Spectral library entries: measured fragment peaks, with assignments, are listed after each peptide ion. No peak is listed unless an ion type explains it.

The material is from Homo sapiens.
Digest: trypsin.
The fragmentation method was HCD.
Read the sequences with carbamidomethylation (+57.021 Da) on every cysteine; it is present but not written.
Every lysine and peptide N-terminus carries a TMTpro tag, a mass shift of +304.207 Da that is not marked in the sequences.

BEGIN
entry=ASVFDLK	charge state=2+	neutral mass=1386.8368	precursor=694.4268
120.081 (0.13) immonium F, 305.215 (0.44) cleaved tag, 348.256 (0.16) a1, 376.252 (0.41) b1, 451.320 (0.72) y1, 463.284 (0.42) b2,
534.357 (0.15) a3, 562.352 (0.32) b3, 564.404 (0.73) y2, 679.430 (0.28) y3, 709.420 (0.22) b4, 824.446 (1.00) b5,
826.498 (0.32) y4, 925.572 (0.08) y5, 937.529 (0.26) b6, 1012.596 (0.19) y6
END
Match confidence: almost certain, 99%

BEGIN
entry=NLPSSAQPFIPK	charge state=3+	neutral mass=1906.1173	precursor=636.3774
120.081 (0.06) immonium F, 159.076 (0.04) internal-SA, 200.103 (0.03) internal-AQ, 217.133 (0.27) internal-PF-CO, 245.128 (0.28) internal-PF, 274.690 (0.10) y2^2+,
305.215 (0.06) cleaved tag, 419.258 (0.20) b1, 451.321 (0.17) y1, 471.219 (0.03) internal-PSSAQ, 504.347 (0.09) a2, 532.341 (0.55) b2,
548.373 (1.00) y2, 661.457 (0.06) y3, 698.415 (0.06) b4-H2O, 716.425 (0.10) b4, 785.447 (0.11) b5-H2O, 803.457 (0.11) b5,
846.500 (0.03) a6, 856.483 (0.04) b6-H2O, 874.494 (0.13) b6, 905.576 (0.06) y5, 974.559 (0.04) a7, 1002.552 (0.22) b7
END
Match confidence: almost certain, 99%

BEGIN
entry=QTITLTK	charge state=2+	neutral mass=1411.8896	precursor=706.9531
305.215 (0.43) cleaved tag, 405.279 (0.29) a1, 433.274 (1.00) b1, 451.321 (0.79) y1, 506.327 (0.13) a2, 534.321 (0.84) b2,
552.368 (0.78) y2, 619.410 (0.27) a3, 629.395 (0.19) b3-H2O, 647.406 (0.79) b3, 665.452 (0.55) y3, 730.441 (0.21) b4-H2O,
748.452 (0.98) b4, 766.499 (0.90) y4, 833.542 (0.12) a5, 843.527 (0.25) b5-H2O, 861.536 (0.60) b5, 879.584 (0.27) y5,
962.586 (0.37) b6, 980.630 (0.50) y6
END
Match confidence: almost certain, 99%